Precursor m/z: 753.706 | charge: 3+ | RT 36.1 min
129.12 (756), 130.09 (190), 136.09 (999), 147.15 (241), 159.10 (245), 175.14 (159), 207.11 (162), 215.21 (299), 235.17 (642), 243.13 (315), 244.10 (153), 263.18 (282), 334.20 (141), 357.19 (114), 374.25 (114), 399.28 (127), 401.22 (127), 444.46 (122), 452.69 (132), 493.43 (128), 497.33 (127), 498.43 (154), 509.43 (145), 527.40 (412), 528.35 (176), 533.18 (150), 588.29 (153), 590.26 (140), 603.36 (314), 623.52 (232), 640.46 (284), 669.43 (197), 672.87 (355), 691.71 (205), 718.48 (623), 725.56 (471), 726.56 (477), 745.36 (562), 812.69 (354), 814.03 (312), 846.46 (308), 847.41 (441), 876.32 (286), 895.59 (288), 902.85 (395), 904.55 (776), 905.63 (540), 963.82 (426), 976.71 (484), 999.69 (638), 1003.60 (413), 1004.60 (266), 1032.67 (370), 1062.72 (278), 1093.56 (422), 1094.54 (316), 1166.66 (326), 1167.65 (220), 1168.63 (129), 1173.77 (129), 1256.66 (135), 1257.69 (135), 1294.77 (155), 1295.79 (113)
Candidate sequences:
  KVYASSGDGEVYVWDVNSRK (0.90)
Modifications: none
Intensity explained: 41%
Backbone bonds with an ion: 8 of 19
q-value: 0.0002
Protein: U3 small nucleolar RNA-associated protein 18 homolog (UTP18, Q9Y5J1)
Residues: 396-415
Species: Homo sapiens
Measured neutral mass: 2258.096 Da
Stretches of unproven order: K1-S6, G7-D8, G9-V11, V16-R19
Interpreted peaks: 136.09 [imm Y], 904.55 [y7], 129.12 [y1-H2O], 718.48 [y6], 905.63 [y7+i], 726.56 [y12²⁺], 1093.56 [b11], 1003.60 [y8], 812.69 [y14²⁺], 1166.66 [y9], 1094.54 [b11+i], 603.36 [y5], 1004.60 [y8+i], 159.10 [imm W], 147.15 [y1], 1167.65 [y9+i], 669.43 [b13-H2O²⁺], 1256.66 [b12], 1257.69 [b12+i], 374.25 [b3-NH3]

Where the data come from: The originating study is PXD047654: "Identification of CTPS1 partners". Origin (species): Homo sapiens. Conditions of this sample: strain: HEK293T; material: cells; extract: GFP-Trap immunoprecipitate, on-bead tryptic digest. The proteins underwent trypsin digestion. Fragmentation was carried out by HCD, with Orbitrap Fusion as the instrument. MS2 resolution: low (0.5 m/z tolerance).